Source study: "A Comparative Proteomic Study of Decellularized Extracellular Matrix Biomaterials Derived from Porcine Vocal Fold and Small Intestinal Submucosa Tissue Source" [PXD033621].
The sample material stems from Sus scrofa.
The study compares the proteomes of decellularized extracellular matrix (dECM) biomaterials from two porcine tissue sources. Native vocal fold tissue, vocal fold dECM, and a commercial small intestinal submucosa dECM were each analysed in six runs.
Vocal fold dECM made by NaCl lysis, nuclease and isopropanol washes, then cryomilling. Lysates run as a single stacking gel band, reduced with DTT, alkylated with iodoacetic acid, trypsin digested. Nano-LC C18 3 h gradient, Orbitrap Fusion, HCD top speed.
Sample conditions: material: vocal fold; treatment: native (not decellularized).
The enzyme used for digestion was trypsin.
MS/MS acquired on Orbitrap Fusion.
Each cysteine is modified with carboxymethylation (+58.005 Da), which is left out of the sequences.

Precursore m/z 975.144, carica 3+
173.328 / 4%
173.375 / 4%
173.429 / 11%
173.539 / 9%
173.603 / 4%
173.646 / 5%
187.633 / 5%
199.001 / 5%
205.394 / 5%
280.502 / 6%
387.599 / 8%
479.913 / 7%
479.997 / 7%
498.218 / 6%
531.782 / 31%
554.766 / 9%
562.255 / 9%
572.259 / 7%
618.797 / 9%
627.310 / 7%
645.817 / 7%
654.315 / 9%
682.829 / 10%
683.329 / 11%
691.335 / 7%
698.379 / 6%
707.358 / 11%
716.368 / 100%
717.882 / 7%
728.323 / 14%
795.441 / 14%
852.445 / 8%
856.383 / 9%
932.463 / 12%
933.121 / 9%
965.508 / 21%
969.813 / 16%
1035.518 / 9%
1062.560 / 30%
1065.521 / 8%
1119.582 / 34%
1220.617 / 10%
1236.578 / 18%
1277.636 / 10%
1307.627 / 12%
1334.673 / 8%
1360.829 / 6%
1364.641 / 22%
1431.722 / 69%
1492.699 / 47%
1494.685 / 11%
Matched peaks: 531.782 = y11 2+; 562.255 = b13 2+; 618.797 = b14 2+; 654.315 = b15 2+; 682.829 = b16 2+; 683.329 = b16 2+ M+1; 698.379 = y7; 707.358 = y16-H2O 2+; 716.368 = y16 2+; 795.441 = y8; 852.445 = y9; 856.383 = b10; 932.463 = y31 3+; 965.508 = y10; 1062.560 = y11; 1119.582 = y12; 1220.617 = y13; 1236.578 = b14; 1277.636 = y14; 1307.627 = b15; 1334.673 = y15; 1364.641 = b16; 1431.722 = y16; 1492.699 = b17
Candidate peptides:
1) GAP[Oxidation]GEKGEGGPP[Oxidation]GIAGQPGGTGPP[Oxidation]GPP[Oxidation]GPQGVK	very weak